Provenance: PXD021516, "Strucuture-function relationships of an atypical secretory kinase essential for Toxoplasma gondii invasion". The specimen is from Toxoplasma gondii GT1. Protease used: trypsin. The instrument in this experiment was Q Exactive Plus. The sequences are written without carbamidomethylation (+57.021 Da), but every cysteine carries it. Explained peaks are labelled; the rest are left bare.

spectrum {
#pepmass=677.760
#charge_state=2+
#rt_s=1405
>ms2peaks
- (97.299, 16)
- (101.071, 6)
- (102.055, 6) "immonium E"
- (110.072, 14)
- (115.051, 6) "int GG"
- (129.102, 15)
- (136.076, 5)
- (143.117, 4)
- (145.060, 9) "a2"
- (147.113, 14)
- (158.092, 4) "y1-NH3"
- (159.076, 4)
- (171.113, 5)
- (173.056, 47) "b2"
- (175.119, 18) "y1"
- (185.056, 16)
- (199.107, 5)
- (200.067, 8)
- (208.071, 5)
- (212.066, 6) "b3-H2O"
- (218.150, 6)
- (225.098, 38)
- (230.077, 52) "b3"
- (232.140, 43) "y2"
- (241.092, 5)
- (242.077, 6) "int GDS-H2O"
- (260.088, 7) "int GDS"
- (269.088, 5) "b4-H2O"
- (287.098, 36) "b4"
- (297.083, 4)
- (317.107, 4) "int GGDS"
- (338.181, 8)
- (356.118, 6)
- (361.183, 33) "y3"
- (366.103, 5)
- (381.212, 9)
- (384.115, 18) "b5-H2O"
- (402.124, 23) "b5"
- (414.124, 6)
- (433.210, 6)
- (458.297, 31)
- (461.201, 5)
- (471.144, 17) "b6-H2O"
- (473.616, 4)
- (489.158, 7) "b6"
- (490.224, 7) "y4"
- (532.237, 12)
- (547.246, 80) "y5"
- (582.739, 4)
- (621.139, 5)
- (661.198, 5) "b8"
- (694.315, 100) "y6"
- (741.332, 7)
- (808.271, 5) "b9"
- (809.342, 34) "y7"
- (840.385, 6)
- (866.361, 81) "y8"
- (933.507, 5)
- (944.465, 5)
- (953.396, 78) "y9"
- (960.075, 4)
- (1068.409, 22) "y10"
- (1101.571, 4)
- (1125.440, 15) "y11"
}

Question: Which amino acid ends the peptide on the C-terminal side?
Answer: R = arginine.

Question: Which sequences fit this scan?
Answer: DGGGDSGDFGEEGR
Assignment confidence: 0.99

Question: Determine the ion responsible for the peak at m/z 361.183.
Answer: The peak at m/z 361.183 is assigned to y3, which represents the last 3 residues (EGR), charge 1+.

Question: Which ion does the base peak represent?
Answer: m/z 694.315 = y6; the last 6 residues (FGEEGR), charge 1+.